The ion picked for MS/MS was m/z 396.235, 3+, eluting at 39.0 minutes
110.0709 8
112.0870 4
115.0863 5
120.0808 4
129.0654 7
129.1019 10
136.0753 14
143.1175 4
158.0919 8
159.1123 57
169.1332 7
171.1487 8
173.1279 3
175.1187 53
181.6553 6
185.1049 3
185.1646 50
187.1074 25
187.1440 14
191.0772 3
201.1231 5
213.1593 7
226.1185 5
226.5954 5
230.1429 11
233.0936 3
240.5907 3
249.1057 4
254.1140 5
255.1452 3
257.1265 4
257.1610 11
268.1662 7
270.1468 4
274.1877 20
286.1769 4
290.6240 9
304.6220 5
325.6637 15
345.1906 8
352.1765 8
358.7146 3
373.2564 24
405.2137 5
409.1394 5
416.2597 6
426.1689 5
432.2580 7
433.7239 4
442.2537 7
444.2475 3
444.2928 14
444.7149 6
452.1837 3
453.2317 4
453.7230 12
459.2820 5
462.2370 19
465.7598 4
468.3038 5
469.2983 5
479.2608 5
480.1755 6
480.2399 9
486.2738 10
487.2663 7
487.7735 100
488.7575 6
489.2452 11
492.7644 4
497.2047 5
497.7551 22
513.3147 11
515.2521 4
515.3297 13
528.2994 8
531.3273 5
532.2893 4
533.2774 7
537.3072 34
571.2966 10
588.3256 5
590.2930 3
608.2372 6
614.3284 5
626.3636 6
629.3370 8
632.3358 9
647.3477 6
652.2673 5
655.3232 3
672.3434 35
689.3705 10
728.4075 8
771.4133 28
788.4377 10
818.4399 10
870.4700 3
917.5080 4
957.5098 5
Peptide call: IVSVVTEQRR
Est. probability: 99%
Mods: none; Chemical formula: C50H91N17O16; Calculated monoisotopic mass: 1185.6830 Da; Cleavages seen: 7 of 9; Protein match: Indole-3-glycerol phosphate synthase (trpC, P9WFX7); Protein positions: 88-97; Neutral mass: 1185.683 Da; Order not fixed by the main ion series: S3-V4, Q8-R9
Peak annotations:
ion	m/z
immonium R-NH3	112.0870
y1-NH3	158.0919
y1	175.1187
a2	185.1646
b2	213.1593
y3++	230.1429
internal VSV-H2O	268.1662
internal VSV	286.1769
y5++	345.1906
y3-NH3	442.2537
y3	459.2820
y8-NH3++	479.2608
y8++	487.7735
y9-H2O++	528.2994
y9++	537.3072
y4-NH3	571.2966
y4	588.3256
y5-NH3	672.3434
y5	689.3705
b7	728.4075
y6-NH3	771.4133
y6	788.4377
y7-NH3	870.4700
y8-NH3	957.5098

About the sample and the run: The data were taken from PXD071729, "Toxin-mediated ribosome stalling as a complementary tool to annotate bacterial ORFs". Material from Mycobacterium tuberculosis H37Rv was analysed. Protease: trypsin. Note that the instrument was Orbitrap Eclipse.